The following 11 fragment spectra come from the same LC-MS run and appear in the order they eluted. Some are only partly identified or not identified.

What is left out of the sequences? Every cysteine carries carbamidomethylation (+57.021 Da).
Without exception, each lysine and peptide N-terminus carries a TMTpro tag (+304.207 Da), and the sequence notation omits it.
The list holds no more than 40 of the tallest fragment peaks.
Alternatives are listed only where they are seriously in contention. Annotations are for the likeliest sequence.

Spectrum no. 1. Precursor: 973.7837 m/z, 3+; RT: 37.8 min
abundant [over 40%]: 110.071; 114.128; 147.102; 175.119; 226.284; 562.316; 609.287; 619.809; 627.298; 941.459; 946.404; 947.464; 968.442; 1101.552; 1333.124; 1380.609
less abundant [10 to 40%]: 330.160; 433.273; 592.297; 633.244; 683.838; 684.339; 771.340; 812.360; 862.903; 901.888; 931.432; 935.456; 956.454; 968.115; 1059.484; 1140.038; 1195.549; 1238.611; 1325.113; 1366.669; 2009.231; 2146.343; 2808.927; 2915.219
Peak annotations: 175.119 [y1] | 946.404 [y7] | 1059.484 [y8] | 433.273 [b1] | 562.316 [b2] | 1101.552 [b7] | 1238.611 [b8] | 619.809 [b8 2+] | 1366.669 [b9] | 683.838 [b9 2+] | 968.115 [precursor-NH3 3+] | 110.071 [imm H] | 684.339 [b9 2+ 13C] | 968.442 [precursor-NH3 3+ 13C]
Putative peptide: QEPQGQEHQGGENHLAENTLY(+79.97)R, good, 90%
Molecular formula: C113[13C]7H185N36[15N]2O45P; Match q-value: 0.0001; Taxon: Homo sapiens

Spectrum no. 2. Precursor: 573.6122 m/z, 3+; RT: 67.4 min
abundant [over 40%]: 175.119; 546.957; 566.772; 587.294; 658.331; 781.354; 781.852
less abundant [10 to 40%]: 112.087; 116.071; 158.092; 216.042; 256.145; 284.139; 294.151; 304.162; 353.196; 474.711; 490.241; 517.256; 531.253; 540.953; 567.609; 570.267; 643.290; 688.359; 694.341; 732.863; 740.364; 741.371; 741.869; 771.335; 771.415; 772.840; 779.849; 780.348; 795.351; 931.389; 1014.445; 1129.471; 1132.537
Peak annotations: 175.119 [y1] | 304.162 [y2] | 490.241 [y3] | 587.294 [y4] | 294.151 [y4 2+] | 658.331 [y5] | 771.415 [y6] | 1014.445 [y7] | 1129.471 [y8] | 643.290 [y9 2+] | 353.196 [b3 2+] | 474.711 [b4 2+] | 531.253 [b5 2+] | 1132.537 [b6] | 566.772 [b6 2+] | 158.092 [y1-NH3] | 570.267 [y4-NH3] | 688.359 [b3-NH3] | 931.389 [b4-NH3] | 540.953 [precursor-H3PO4 3+] | 567.609 [precursor-H2O 3+] | 256.145 [PW-CO internal] | 284.139 [PW internal] | 112.087 [imm R-NH3] | 216.042 [imm Y(ph)]
Putative peptide: ERDY(+79.97)IAPWER, firm, 99%
Molecular formula: C68[13C]7H113N18[15N]2O24P; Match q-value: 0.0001; Taxon: Homo sapiens

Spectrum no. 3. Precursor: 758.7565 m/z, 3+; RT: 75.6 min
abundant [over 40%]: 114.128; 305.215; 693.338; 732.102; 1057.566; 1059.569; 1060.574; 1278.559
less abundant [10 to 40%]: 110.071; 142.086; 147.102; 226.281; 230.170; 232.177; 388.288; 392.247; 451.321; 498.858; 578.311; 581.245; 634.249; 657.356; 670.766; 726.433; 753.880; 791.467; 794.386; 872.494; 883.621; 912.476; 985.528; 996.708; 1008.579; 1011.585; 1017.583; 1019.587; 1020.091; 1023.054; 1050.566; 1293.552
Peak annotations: 451.321 [y1] | 883.621 [y2] | 996.708 [y3] | 498.858 [y3 2+] | 791.467 [y7 2+] | 392.247 [b1] | 578.311 [b3] | 693.338 [b4] | 794.386 [b5] | 1278.559 [b8] | 912.476 [b10 2+] | 305.215 [intact tag]
Putative peptide: SADDTY(+79.97)LQLKK, firm, 99%
Molecular formula: C80[13C]21H168N17[15N]6O32P; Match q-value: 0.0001; Taxon: Homo sapiens

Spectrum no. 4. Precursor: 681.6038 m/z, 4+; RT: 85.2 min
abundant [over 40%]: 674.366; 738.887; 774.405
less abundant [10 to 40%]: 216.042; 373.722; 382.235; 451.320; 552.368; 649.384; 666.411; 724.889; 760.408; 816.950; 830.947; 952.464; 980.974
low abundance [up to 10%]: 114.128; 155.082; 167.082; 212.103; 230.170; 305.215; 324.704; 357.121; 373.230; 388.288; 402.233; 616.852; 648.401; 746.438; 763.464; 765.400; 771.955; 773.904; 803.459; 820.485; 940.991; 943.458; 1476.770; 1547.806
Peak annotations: 451.320 [y1] | 552.368 [y2] | 763.464 [y4] | 382.235 [y4 2+] | 820.485 [y5] | 666.411 [b3] | 616.852 [b8 2+] | 674.366 [b9 2+] | 1476.770 [b10] | 738.887 [b10 2+] | 1547.806 [b11] | 774.405 [b11 2+] | 830.947 [b12 2+] | 952.464 [b13 2+] | 980.974 [b14 2+] | 649.384 [y3-NH3] | 324.704 [y3-H2O 2+] | 746.438 [y4-NH3] | 373.230 [y4-H2O 2+] | 373.722 [y4-NH3 2+] | 803.459 [y5-NH3] | 402.233 [y5-NH3 2+] | 648.401 [b3-H2O] | 765.400 [b11-H2O 2+] | 943.458 [b13-H2O 2+] | 155.082 [GP internal] | 212.103 [PN internal] | 357.121 [IY(+79.97) internal] | 216.042 [imm Y(ph)] | 305.215 [intact tag]
Putative peptide: TFLRPSPEDEAIY(+79.97)GPNTK, firm, 99%
Molecular formula: C107[13C]14H190N25[15N]4O39P; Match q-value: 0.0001; Taxon: Homo sapiens

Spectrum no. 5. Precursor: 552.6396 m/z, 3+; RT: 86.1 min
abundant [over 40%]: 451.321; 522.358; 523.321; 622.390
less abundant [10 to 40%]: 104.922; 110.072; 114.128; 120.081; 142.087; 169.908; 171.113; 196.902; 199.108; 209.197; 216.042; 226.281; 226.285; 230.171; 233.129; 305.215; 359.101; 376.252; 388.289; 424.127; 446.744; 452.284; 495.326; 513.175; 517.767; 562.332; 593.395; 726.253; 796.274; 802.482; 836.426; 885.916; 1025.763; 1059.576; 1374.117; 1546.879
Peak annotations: 451.321 [y1] | 522.358 [y2] | 593.395 [y3] | 836.426 [y4] | 517.767 [y6 2+] | 452.284 [b1] | 523.321 [b2] | 622.390 [b3] | 802.482 [b5-H2O] | 495.326 [a2] | 171.113 [AV internal] | 199.108 [PT internal] | 513.175 [PTY(+79.97)A internal] | 120.081 [imm F] | 216.042 [imm Y(ph)] | 305.215 [intact tag]
Putative peptide: FAVPTY(+79.97)AAK, firm, 98%
Molecular formula: C63[13C]14H121N12[15N]4O21P; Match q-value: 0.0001; Taxon: Homo sapiens

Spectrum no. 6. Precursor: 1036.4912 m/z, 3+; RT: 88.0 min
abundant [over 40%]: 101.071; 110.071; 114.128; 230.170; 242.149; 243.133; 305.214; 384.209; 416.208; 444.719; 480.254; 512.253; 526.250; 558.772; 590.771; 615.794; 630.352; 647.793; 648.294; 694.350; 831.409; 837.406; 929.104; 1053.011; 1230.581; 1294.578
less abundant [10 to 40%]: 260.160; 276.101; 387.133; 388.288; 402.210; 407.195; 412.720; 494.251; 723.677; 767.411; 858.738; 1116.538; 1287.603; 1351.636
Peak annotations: 260.160 [y2] | 407.195 [y3] | 694.350 [b3] | 831.409 [b4] | 416.208 [b4 2+] | 444.719 [b5 2+] | 526.250 [b6 2+] | 590.771 [b7 2+] | 1294.578 [b8] | 647.793 [b8 2+] | 242.149 [y2-H2O] | 243.133 [y2-NH3] | 630.352 [b3-CH4SO] | 767.411 [b4-CH4SO] | 1116.538 [b7-CH4SO] | 1230.581 [b8-CH4SO] | 101.071 [imm Q] | 110.071 [imm H] | 305.214 [intact tag] | 648.294 [b8 2+ 13C]
Putative peptide: M(+15.99)QNHGYENPTY(+79.97)KYLEQM(+15.99)QI, tentative, 45%; else M(+15.99)QNHGYENPTYKY(+79.97)LEQM(+15.99)QI, speculative, 35%; else M(+15.99)QNHGYENPT(+79.97)YKYLEQM(+15.99)QI, speculative, 10%
The fragments leave the site open.
Taxon: Homo sapiens

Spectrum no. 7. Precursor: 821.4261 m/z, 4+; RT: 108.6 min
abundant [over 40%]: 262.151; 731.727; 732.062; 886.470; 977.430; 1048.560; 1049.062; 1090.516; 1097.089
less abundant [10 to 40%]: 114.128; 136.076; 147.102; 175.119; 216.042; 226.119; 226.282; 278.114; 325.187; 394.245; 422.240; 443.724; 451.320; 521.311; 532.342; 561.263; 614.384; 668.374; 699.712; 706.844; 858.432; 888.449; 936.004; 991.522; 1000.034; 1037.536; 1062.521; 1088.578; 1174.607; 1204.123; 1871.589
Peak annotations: 175.119 [y1] | 262.151 [y2] | 561.263 [y5] | 858.432 [y8] | 886.470 [y16 2+] | 936.004 [y17 2+] | 1000.034 [y18 2+] | 1048.560 [y19 2+] | 1097.089 [y20 2+] | 731.727 [y20 3+] | 532.342 [b2] | 977.430 [b5] | 1090.516 [b6] | 991.522 [y18-NH3 2+] | 1088.578 [y20-NH3 2+] | 1204.123 [b18-H2O 2+] | 1062.521 [a6] | 226.119 [PQ internal] | 325.187 [PQV internal] | 422.240 [PPQV internal] | 521.311 [PQVPV internal] | 136.076 [imm Y] | 216.042 [imm Y(ph)] | 732.062 [y20 3+ 13C] | 1049.062 [y19 2+ 13C]
Putative peptide: NIY(+79.97)SDIPPQVPVRPISYTPSIPSDSR, good, 90%
Molecular formula: C138[13C]7H230N35[15N]2O47P; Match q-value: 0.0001; Taxon: Homo sapiens

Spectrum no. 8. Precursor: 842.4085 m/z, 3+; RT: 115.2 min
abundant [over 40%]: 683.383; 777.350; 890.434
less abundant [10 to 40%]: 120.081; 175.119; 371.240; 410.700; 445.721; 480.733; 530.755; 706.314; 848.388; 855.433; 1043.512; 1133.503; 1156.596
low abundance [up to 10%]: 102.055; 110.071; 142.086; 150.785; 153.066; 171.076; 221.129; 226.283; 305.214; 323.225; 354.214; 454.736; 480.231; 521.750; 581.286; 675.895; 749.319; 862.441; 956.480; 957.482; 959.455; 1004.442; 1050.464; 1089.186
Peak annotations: 175.119 [y1] | 371.240 [y3] | 683.383 [y6] | 855.433 [y8] | 956.480 [y9] | 1043.512 [y10] | 1156.596 [y11] | 706.314 [b3] | 777.350 [b4] | 890.434 [b5] | 1050.464 [b6] | 354.214 [y3-NH3] | 1133.503 [b7-H2O] | 862.441 [a5] | 120.081 [imm F] | 305.214 [intact tag]
Putative peptide: SAY(+79.97)ALCTFALSTGDPSQPVR, firm, 99%
Molecular formula: C101[13C]7H171N26[15N]2O37PS; Taxon: Homo sapiens

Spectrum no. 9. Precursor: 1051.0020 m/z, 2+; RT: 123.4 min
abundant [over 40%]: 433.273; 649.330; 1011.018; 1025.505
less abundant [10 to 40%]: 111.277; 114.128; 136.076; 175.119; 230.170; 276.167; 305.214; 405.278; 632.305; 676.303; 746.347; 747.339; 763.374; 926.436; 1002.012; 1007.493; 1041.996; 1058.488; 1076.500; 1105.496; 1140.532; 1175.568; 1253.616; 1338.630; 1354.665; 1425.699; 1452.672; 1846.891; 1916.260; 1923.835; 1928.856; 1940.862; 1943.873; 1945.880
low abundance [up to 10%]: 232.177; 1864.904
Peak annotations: 175.119 [y1] | 276.167 [y2] | 649.330 [y5] | 763.374 [y6] | 926.436 [y7] | 1025.505 [y8] | 1140.532 [y9] | 1253.616 [y10] | 1354.665 [y11] | 1425.699 [y12] | 433.273 [b1] | 676.303 [b2] | 747.339 [b3] | 1076.500 [b6] | 1175.568 [b7] | 1338.630 [b8] | 1452.672 [b9] | 632.305 [y5-NH3] | 746.347 [y6-NH3] | 1007.493 [y8-H2O] | 1058.488 [b6-H2O] | 405.278 [a1] | 1002.012 [precursor-H3PO4 2+] | 1041.996 [precursor-H2O 2+] | 136.076 [imm Y] | 305.214 [intact tag]
Putative peptide: QY(+79.97)ATLDVYNPFETR, firm, 99%
Molecular formula: C86[13C]7H139N20[15N]2O31P; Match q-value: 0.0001; Taxon: Homo sapiens

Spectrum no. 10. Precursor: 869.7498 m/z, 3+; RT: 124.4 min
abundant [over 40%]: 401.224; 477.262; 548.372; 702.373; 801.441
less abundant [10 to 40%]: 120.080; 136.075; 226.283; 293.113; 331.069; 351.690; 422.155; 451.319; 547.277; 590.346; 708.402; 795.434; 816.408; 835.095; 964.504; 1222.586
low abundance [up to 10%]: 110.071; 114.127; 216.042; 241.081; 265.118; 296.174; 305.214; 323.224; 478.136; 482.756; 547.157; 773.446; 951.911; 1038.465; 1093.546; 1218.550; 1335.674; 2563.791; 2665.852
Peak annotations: 451.319 [y1] | 548.372 [y2] | 708.402 [y3] | 795.434 [y4] | 1038.465 [y5] | 477.262 [b2] | 702.373 [b4] | 801.441 [b5] | 964.504 [b6] | 1093.546 [b7] | 1222.586 [b8] | 1335.674 [b9] | 773.446 [a5] | 265.118 [YE-CO internal] | 293.113 [YE internal] | 331.069 [SY(+79.97) internal] | 422.155 [YEE internal] | 478.136 [FSY(+79.97) internal] | 120.080 [imm F] | 136.075 [imm Y] | 216.042 [imm Y(ph)] | 305.214 [intact tag]
Putative peptide: GDPQVYEELFSY(+79.97)SCPK, firm, 99%
Molecular formula: C102[13C]14H174N21[15N]4O38PS; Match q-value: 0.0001; Taxon: Homo sapiens

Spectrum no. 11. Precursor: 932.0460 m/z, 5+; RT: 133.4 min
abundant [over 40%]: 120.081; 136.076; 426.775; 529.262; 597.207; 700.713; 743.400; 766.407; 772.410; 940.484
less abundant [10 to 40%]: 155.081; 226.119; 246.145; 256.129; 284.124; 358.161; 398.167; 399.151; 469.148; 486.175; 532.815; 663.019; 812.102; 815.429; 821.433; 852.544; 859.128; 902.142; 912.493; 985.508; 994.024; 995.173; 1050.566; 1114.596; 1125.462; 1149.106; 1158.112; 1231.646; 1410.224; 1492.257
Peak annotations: 246.145 [y2] | 529.262 [y5] | 1125.462 [y9] | 852.544 [b2] | 426.775 [b2 2+] | 532.815 [b4 2+] | 912.493 [b10 2+] | 994.024 [b11 2+] | 663.019 [b11 3+] | 1050.566 [b12 2+] | 700.713 [b12 3+] | 1114.596 [b13 2+] | 743.400 [b13 3+] | 1158.112 [b14 2+] | 772.410 [b14 3+] | 1231.646 [b15 2+] | 821.433 [b15 3+] | 859.128 [b16 3+] | 902.142 [b17 3+] | 1410.224 [b18 2+] | 940.484 [b18 3+] | 358.161 [y3-NH3] | 985.508 [b11-NH3 2+] | 1149.106 [b14-H2O 2+] | 155.081 [PG internal] | 226.119 [PQ internal] | 284.124 [PGE internal] | 398.167 [PGEN internal] | 469.148 [PQY(+79.97) internal] | 597.207 [PQY(+79.97)Q internal] | 120.081 [imm F] | 136.076 [imm Y]
Putative peptide: KDPDERPTFEYIQSFLEDYFTATEPQY(+79.97)QPGENL, good, 85%
Molecular formula: C196[13C]14H306N43[15N]4O70P; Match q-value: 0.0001; Taxon: Homo sapiens

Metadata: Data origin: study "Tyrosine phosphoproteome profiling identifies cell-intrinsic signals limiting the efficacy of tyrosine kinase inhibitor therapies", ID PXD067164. Organism: Homo sapiens. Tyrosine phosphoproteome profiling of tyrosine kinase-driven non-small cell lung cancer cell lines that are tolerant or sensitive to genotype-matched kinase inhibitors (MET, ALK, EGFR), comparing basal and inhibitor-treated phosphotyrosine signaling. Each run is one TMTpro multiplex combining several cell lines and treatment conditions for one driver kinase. Urea lysis, reduction/alkylation, trypsin digestion, C18 desalting, TMTpro labelling and pooling, anti-phosphotyrosine (4G10, PT-66) immunoprecipitation plus Fe-NTA enrichment; 140-min C18 nanoLC gradient, DDA on Orbitrap Exploris 480. Experimental condition: material: cultured cancer cells; medium: RPMI-1640 with 10% FBS; extract: phosphotyrosine peptide immunoprecipitation then Fe-NTA enrichment. Enzymatic digestion was performed using trypsin. MS instrument: Orbitrap Exploris 480 | fragmentation: HCD.